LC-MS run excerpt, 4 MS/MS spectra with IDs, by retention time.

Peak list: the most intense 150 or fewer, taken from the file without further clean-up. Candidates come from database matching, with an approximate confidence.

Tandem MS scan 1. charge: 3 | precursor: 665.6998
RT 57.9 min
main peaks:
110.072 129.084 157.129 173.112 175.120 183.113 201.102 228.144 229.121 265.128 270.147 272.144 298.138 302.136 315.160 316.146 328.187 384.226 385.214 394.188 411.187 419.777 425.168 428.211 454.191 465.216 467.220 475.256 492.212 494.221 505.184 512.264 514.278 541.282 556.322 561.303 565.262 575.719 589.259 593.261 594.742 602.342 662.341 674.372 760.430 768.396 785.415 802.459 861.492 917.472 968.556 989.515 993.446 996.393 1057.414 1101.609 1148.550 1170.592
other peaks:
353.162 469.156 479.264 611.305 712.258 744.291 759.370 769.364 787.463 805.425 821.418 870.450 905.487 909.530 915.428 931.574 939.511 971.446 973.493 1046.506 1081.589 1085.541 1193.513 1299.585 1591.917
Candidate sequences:
1. LLHDTKSVLADQLASVER (90%)
Monoisotopic mass: 1994.0797 Da | Intensity explained: 15% | Bond coverage: 6 of 17 | Taxon: Corynebacterium glutamicum
Peak annotations: 110.07 (immonium H) | 175.12 (y1) | 479.26 (b4) | 561.30 (y5) | 785.42 (y7-NH3) | 802.46 (y7) | 917.47 (y8) | 1101.61 (y10)

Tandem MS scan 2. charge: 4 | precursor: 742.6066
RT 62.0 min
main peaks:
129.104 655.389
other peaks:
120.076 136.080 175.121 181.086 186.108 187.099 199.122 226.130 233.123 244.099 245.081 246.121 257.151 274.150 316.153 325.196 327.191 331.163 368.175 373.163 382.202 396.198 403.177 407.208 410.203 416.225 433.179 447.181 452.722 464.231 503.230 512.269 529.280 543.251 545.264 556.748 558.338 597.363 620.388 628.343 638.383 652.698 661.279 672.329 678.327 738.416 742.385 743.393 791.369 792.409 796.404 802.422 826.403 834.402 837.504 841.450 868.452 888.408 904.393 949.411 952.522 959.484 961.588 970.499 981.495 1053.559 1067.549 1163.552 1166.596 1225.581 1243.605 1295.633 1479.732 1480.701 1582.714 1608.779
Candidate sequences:
1. GADELGKYDVDPYADKVDDVM[Oxidation]PGQVVR (90%)
Monoisotopic mass: 2966.3968 Da | Intensity explained: 23% | Bond coverage: 7 of 26 | Taxon: Corynebacterium glutamicum
Peak annotations: 175.12 (y1) | 543.25 (b6) | 558.34 (y5) | 655.39 (y6) | 802.42 (y7) | 834.40 (b8) | 949.41 (b9) | 952.52 (y9-CH4SO) | 1067.55 (y10-CH4SO)

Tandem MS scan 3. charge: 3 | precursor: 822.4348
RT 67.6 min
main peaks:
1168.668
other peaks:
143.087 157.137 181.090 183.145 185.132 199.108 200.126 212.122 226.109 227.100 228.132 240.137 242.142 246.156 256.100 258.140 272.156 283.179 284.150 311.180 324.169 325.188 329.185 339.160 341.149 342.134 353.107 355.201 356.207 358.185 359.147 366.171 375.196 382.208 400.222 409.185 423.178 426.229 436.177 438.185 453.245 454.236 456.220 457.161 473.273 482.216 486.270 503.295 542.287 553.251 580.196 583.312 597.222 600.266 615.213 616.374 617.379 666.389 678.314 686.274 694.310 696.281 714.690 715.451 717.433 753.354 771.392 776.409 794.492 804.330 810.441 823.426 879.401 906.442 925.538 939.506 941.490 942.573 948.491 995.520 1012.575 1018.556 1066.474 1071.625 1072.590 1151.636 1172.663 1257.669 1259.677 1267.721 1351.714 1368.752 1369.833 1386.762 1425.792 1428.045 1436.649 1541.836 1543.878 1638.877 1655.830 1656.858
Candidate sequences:
1. IAGSLAAPEDDGTVPENIVLKEAR (95%)
Monoisotopic mass: 2464.2809 Da | Intensity explained: 36% | Bond coverage: 14 of 23 | Taxon: Corynebacterium glutamicum
Peak annotations: 185.13 (b2) | 240.14 (AAP internal) | 246.16 (y2) | 329.19 (b4) | 341.15 (PEN internal) | 375.20 (y3) | 486.27 (y4-NH3) | 503.30 (y4) | 616.37 (y5) | 715.45 (y6) | 810.44 (b9) | 925.54 (y8-NH3) | 941.49 (y17 2+) | 942.57 (y8) | 1071.63 (y9) | 1151.64 (y10-NH3) | 1168.67 (y10) | 1267.72 (y11) | 1425.79 (y13) | 1655.83 (y15)

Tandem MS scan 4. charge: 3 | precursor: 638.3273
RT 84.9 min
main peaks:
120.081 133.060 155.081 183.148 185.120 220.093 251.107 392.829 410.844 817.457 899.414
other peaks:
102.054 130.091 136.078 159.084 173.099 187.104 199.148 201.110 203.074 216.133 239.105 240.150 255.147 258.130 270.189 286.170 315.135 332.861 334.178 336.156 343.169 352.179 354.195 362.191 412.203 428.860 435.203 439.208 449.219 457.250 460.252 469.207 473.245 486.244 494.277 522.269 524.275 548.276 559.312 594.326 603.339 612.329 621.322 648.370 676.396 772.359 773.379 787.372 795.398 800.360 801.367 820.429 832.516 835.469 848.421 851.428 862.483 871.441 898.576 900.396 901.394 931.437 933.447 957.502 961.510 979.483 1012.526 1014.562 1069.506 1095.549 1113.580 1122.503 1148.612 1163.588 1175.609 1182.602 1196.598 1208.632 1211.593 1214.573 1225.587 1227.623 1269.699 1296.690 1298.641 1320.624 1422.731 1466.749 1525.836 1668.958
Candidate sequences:
1. DYGLVDHVITLAEGPISN (90%)
Monoisotopic mass: 1911.9578 Da | Intensity explained: 20% | Bond coverage: 7 of 17 | Taxon: Corynebacterium glutamicum
Peak annotations: 102.05 (immonium E) | 133.06 (y1) | 136.08 (immonium Y) | 220.09 (y2) | 251.11 (a2) | 548.28 (b5) | 772.36 (a7) | 800.36 (b7) | 899.41 (b8) | 1012.53 (b9) | 1014.56 (y10) | 1095.55 (b10-H2O) | 1113.58 (b10) | 1208.63 (b11-H2O)

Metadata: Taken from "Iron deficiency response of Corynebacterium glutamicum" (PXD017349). Source species: Corynebacterium glutamicum ATCC 13032. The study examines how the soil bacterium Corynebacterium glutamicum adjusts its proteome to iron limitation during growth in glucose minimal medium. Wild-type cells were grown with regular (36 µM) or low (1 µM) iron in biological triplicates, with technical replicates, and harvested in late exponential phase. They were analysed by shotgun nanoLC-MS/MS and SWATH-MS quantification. Sample conditions: strain: ATCC 13032; genotype: wild type; material: cells; medium: glucose minimal medium; time: late exponential phase; treatment: regular iron; dose: 36 µM iron. For digestion, trypsin was used. Measurements were performed with TripleTOF 6600 as the instrument.